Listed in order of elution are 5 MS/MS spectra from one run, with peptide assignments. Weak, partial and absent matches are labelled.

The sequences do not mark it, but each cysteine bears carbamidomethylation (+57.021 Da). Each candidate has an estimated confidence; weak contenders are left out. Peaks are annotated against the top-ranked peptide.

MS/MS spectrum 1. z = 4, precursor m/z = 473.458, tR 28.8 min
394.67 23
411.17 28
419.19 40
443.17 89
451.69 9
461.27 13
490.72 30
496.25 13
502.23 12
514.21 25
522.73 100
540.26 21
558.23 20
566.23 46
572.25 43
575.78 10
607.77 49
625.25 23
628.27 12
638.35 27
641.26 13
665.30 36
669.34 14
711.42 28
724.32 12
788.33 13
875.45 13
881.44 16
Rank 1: unidentified

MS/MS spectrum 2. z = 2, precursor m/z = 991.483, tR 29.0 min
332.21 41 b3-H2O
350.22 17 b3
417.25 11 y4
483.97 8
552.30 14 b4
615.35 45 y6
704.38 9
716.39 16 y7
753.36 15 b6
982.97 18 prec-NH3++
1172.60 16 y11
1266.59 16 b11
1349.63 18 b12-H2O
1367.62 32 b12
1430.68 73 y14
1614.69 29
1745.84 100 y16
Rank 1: HVLW[Oxidation]SNGPETETPTVGNK - 40%; else other - 60%

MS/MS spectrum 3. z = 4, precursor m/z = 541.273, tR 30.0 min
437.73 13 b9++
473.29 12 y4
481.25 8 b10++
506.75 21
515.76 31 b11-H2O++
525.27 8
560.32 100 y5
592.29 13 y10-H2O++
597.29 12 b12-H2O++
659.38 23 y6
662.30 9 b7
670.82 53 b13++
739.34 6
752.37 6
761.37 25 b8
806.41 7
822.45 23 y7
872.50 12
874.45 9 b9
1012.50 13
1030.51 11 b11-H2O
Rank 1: GTGTHHAVLSSYEYVSQGLR - 90%
Modified residues: none
Theoretical neutral mass: 2161.0552 Da

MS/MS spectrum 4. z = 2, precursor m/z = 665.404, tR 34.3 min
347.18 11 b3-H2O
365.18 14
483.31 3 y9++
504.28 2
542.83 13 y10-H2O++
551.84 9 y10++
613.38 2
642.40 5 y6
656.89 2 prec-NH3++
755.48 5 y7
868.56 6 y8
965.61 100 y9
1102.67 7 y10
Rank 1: NLHPLLSIGLPR - 90%
Modified residues: none
Theoretical neutral mass: 1328.7929 Da

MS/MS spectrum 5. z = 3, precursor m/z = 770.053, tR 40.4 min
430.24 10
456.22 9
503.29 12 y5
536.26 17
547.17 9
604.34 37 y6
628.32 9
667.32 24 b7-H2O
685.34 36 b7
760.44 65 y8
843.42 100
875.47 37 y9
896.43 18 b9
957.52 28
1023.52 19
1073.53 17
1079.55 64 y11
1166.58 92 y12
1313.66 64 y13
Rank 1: QTGAPVMPNVFSGFN[Deamidated]GVTASVAR - 90%
Modified residues: deamidation on N15
Theoretical neutral mass: 2307.1318 Da

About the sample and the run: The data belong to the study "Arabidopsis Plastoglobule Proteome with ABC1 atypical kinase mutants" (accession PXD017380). Origin (species): Arabidopsis thaliana. Experimental condition: strain: Col-0; time: 2.5 weeks growth; medium: soil, 16 hour photoperiod. Protein cleavage by trypsin. Recorded on Q Exactive.